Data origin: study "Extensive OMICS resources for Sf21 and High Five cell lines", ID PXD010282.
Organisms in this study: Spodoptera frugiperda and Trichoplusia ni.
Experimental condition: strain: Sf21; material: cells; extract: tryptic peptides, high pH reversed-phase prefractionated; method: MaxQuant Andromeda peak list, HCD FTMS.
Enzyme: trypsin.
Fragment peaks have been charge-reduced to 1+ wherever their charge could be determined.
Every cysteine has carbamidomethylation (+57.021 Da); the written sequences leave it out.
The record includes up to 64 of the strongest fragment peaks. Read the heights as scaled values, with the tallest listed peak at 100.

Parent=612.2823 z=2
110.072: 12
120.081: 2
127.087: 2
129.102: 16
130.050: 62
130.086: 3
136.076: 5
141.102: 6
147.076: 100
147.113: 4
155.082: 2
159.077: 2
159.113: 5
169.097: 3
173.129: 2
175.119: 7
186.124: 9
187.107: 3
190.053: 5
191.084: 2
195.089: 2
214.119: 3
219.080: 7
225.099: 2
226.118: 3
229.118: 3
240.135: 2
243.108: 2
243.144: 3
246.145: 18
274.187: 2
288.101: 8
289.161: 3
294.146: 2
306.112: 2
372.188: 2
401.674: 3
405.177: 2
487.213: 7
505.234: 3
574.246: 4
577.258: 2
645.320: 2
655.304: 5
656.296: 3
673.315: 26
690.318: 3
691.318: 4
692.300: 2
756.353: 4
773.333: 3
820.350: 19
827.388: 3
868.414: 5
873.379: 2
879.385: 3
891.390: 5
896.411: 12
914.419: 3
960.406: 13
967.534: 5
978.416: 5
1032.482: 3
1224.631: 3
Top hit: KNEDSVM[+15.9949]ASVQ [very strong, 99%]
Modifications: oxidation on M7; Mass error: +0.1 ppm; Bonds covered: 9 of 10; Precursor neutral mass: 1222.550 Da; Order taken from the database: K1-N2
Fragment assignments: 147.08 = y1 | 130.05 = y1-NH3 | 673.32 = b6 | 820.35 = b7 | 246.15 = y2 | 960.41 = b9-H2O | 288.10 = internal M[+15.9949]AS-H2O | 487.21 = b4 | 219.08 = internal M[+15.9949]A | 655.30 = b6-H2O | 159.11 = internal SV-CO | 891.39 = b8 | 978.42 = b9 | 756.35 = b7-CH4SO | 574.25 = b5 | 914.42 = b9-CH4SO | 169.10 = internal SV-H2O | 226.12 = b2-NH3 | 243.14 = b2 | 827.39 = b8-CH4SO | 229.12 = y2-NH3 | 401.67 = b7-H2O++ | 187.11 = internal SV | 645.32 = a6 | 372.19 = b3 | 405.18 = internal SVM[+15.9949]A | 873.38 = b8-H2O | 191.08 = internal M[+15.9949]A-CO | 306.11 = internal M[+15.9949]AS | 159.08 = internal AS